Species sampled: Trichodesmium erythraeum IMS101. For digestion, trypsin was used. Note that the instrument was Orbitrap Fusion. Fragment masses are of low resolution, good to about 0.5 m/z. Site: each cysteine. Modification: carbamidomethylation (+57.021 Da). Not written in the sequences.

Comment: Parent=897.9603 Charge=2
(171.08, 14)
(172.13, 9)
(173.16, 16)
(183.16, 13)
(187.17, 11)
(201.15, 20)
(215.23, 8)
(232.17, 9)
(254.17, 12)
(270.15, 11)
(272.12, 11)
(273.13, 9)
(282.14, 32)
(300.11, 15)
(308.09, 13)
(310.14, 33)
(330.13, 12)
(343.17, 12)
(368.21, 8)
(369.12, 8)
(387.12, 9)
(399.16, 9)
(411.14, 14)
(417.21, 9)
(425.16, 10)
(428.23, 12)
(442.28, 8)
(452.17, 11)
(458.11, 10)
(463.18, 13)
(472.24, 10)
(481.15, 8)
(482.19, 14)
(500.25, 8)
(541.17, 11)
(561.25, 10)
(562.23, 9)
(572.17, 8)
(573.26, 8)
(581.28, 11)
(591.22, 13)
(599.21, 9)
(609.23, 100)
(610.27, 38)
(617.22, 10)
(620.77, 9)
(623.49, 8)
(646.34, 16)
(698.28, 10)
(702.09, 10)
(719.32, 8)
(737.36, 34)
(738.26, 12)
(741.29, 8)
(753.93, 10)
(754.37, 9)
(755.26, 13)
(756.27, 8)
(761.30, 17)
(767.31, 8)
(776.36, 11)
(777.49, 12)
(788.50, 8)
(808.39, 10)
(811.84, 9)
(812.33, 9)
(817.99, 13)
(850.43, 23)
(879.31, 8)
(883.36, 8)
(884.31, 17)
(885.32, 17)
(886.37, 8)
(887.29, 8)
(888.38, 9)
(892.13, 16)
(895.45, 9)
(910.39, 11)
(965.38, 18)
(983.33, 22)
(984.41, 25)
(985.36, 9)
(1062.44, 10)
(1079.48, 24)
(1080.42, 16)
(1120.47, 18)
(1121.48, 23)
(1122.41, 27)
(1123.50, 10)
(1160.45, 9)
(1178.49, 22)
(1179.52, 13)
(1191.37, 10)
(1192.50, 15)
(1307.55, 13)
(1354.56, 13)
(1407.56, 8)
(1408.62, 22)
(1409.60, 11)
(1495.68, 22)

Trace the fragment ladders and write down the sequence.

Precursor neutral mass is 1793.906 Da (m/z 897.9603, charge state 2+).

y ladder as read from the C-terminus, with water plus a proton (19.018) as the base:
y2 310.14: +291.12 = tentatively C(+57.02) + M, or K/Q + Y, order unknown
y3 425.16: +115.02 = D
y5 609.23: +184.07 = tentatively A + L/I, or P + S, order unknown
y6 737.36: +128.13 = K/Q
y7 850.43: +113.07 = L/I
y8 965.38: +114.95 = D
y9 1079.48: +114.10 = N
y10 1178.49: +99.01 = V
y11 1307.55: +129.06 = E
y12 1408.62: +101.07 = T
y13 1495.68: +87.06 = S
Last y ion to MH+: 299.23 = tentatively L/I + W, order unknown

Series: b; read from: N-terminus; start: a proton (1.007):
b2 201.15: +200.14 = tentatively A + E, or L/I + S, or T + V, order unknown
b3 300.11: +98.96 = V
b4 387.12: +87.01 = S
b6 617.22: +230.10 = tentatively D + D, or E + T, or M + V, order unknown

These singly charged ions give only part of the sequence: <gap 200.14>VSTEVNDL(K/Q)<gap 184.07>D<gap 291.12>. L is written for L/I.

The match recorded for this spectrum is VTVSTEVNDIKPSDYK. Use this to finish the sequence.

200.14 = VT (calculated 200.116)
184.07 = PS (calculated 184.085)
291.12 = YK (calculated 291.158)
The whole peptide comes to 1793.905 Da, against 1793.906 measured.

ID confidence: 99%
Labelled peaks:
  609.23 y5
  610.27 y5 M+1
  737.36 y6
  310.14 y2
  282.14 b3-H2O
  1079.48 y9
  850.43 y7
  1408.62 y12
  1495.68 y13
  1178.49 y10
  201.15 b2
  965.38 y8
  173.16 a2
  1080.42 y9 M+1
  300.11 b3
  183.16 b2-H2O
  1307.55 y11
  591.22 y5-H2O
  1179.52 y10 M+1
  738.26 y6 M+1
  272.12 a3
  1409.60 y12 M+1
  1062.44 y9-NH3
  698.28 b7-H2O
  425.16 y3
  617.22 b6
  387.12 b4
  599.21 b6-H2O
  812.33 b8-H2O
  369.12 b4-H2O
  719.32 y6-H2O